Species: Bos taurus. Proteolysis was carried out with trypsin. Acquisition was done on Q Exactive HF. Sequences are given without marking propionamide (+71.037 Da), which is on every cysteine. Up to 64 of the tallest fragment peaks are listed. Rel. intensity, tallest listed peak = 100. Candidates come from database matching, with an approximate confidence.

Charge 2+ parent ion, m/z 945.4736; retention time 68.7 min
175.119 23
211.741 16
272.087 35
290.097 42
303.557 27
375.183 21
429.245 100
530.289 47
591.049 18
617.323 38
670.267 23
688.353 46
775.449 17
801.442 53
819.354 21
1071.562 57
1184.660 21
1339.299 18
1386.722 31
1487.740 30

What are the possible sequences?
{"SSDLTSDLGNVLASTPNAK": "near certain, 99%"}

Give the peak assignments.
y4 429.245, y5 530.289, y6 617.323, y7 688.353, y8 801.442, y11 1071.562, y12 1184.660, y14 1386.722, b3 290.097, b3-H2O 272.087

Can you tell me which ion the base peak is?
m/z 429.245: y4, the last 4 residues (PNAK), charge 1+.

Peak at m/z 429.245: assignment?
The signal at m/z 429.245 corresponds to y4, namely the last 4 residues (PNAK), charge 1+.

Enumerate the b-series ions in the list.
b3.

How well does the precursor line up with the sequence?
m/z (calc) = 945.4762; error = -2.7 ppm.